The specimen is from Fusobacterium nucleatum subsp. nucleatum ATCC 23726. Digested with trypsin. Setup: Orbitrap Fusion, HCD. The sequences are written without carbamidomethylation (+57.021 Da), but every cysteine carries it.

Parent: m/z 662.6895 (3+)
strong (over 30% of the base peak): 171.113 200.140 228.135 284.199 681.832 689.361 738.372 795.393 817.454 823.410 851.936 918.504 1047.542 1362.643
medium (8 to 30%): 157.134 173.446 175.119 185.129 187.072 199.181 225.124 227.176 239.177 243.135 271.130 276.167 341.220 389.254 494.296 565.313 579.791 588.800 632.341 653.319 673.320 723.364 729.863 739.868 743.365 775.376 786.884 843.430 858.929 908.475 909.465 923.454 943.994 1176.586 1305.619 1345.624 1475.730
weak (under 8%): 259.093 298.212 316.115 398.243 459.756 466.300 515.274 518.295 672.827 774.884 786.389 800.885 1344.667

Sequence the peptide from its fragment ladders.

Converting the precursor at m/z 662.6895 (3+) to neutral mass gives 1985.047 Da.

Starting from water plus a proton (19.018), the y series reads from the C-terminus:
y1 175.119: +156.101 = R
y2 276.167: +101.048 = T
y3 389.254: +113.087 = L/I
y4 518.295: +129.041 = E
y5 632.341: +114.046 = N
y6 689.361: +57.020 = G
y7 817.454: +128.093 = K
y8 918.504: +101.050 = T
y9 1047.542: +129.038 = E
y10 1176.586: +129.044 = E
y11 1305.619: +129.033 = E
y12 1362.643: +57.024 = G
y13 1475.730: +113.087 = L/I
End of the y ladder to MH+: 510.32 = an open gap

b series (read from the N-terminus; start 1.007, a proton):
b2 171.113: +170.106 = perhaps A + V, or G + L/I (order unknown)
b3 284.199: +113.086 = L/I

The complement of y 1475.730 lies 227.13 from b 284.199: perhaps A + R, or L/I + N, or Q + V (order unknown)

These steps get as far as [170.106 Da]L[227.13 Da]LGEEETKGNELTR, leaving the gaps open. Any L could be I.

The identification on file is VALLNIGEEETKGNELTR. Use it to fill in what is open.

The gap of 170.106 is VA, calculated 170.106.
The gap of 227.13 is LN, calculated 227.127.
Its calculated mass is 1985.043 Da, and the precursor gives 1985.047.

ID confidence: 0.99
Peak annotations: 681.832 is y12++ | 171.113 is b2 | 689.361 is y6 | 795.393 is y14++ | 1362.643 is y12 | 738.372 is y13++ | 851.936 is y15++ | 284.199 is b3 | 918.504 is y8 | 228.135 is internal-LN | 200.140 is internal-LN-CO | 817.454 is y7 | 1047.542 is y9 | 341.220 is internal-LLN | 1176.586 is y10 | 199.181 is internal-LL-CO | 908.475 is y16++ | 243.135 is internal-EL | 786.884 is y14-NH3++ | 588.800 is y10++ | 227.176 is internal-LL | 389.254 is y3 | 175.119 is y1 | 1305.619 is y11 | 185.129 is internal-AL | 225.124 is internal-EL-H2O | 187.072 is internal-GE | 653.319 is y11++ | 1475.730 is y13 | 943.994 is y17++ | 1345.624 is y12-NH3 | 632.341 is y5 | 157.134 is internal-AL-CO | 673.320 is y12-NH3++ | 579.791 is y10-H2O++ | 494.296 is b5-NH3 | 843.430 is y15-NH3++ | 729.863 is y13-NH3++ | 276.167 is y2 | 316.115 is internal-GEE | 786.389 is y14-H2O++ | 672.827 is y12-H2O++ | 298.212 is internal-ALL | 518.295 is y4 | 398.243 is internal-LNIG | 459.756 is y8++ | 515.274 is y9-H2O++ | 259.093 is internal-EE